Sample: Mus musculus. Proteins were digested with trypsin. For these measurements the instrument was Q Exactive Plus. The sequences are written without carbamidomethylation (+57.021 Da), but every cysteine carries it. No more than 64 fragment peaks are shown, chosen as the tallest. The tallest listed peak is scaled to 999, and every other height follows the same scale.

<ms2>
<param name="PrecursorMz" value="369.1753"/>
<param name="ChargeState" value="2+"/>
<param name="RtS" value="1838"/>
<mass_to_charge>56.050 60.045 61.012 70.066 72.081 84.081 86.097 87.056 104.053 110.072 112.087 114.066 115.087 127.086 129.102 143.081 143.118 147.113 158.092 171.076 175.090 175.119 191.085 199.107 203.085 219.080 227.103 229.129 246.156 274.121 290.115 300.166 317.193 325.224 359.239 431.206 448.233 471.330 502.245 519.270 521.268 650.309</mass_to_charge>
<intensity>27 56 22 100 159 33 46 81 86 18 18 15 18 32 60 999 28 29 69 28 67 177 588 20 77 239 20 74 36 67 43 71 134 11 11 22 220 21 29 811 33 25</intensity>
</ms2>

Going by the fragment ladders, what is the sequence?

The uncharged mass of the precursor at m/z 369.1753 (2+) is 736.336 Da.

y ladder (C-terminus first), start = water + proton (19.018):
y1 175.119: +156.101 = R
y2 246.156: +71.037 = A
y3 317.193: +71.037 = A
y4 448.233: +131.040 = M
y5 519.270: +71.037 = A
y6 650.309: +131.039 = M
Mass difference, last y ion to MH+: 87.03 = S

b ladder from the N-terminus, baseline proton = 1.007:
b2 219.080: +218.073 = a gap consistent with A + M(+15.99), or M + S
b3 290.115: +71.035 = A

The assignment is SMAMAAR, and calculation gives its mass as 736.336 Da.

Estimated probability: 0.99
Fragment assignments:
  175.119 y1
  246.156 y2
  317.193 y3
  448.233 y4
  519.270 y5
  650.309 y6
  219.080 b2
  290.115 b3
  158.092 y1-NH3
  229.129 y2-NH3
  300.166 y3-NH3
  431.206 y4-NH3
  502.245 y5-NH3
  60.045 a1
  191.085 a2
  115.087 AA-CO internal
  143.081 AA internal
  175.090 MA-CO internal
  203.085 MA internal
  274.121 AMA internal
  104.053 M immonium
  112.087 R-NH3 immonium